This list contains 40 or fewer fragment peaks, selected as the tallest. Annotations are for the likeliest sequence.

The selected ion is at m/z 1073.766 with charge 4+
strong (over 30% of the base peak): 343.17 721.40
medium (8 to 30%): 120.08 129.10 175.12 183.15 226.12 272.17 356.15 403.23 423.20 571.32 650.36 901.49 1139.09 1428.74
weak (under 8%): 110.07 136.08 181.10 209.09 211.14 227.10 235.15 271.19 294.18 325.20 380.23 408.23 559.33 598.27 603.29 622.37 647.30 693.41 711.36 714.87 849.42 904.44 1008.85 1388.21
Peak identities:
175.12  y1+
403.23  y3+
647.30  y5+
904.44  y7+
1428.74  y13+
714.87  y13++
1139.09  y21++
343.17  b3+
650.36  b6+
721.40  b7+
423.20  b4-NH3+
901.49  b9-H3PO4+
622.37  a6+
183.15  int. PI-CO
211.14  int. PI
226.12  int. PQ
110.07  Imm-H
Peptide candidates:
  RADPPIAPT(+79.97)PQNT(+79.97)PLNTAPISSHAQQPGVASIKEEDLDR 65%
  RADPPIAPT(+79.97)PQNTPLNT(+79.97)APISSHAQQPGVASIKEEDLDR 10%
These differ only in where the modification sits.
Observed mass: 4291.035 Da

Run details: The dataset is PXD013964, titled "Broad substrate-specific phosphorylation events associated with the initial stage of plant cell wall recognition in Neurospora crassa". Origin (species): Neurospora crassa. The proteins had been digested by trypsin. Analysis was carried out on Q Exactive.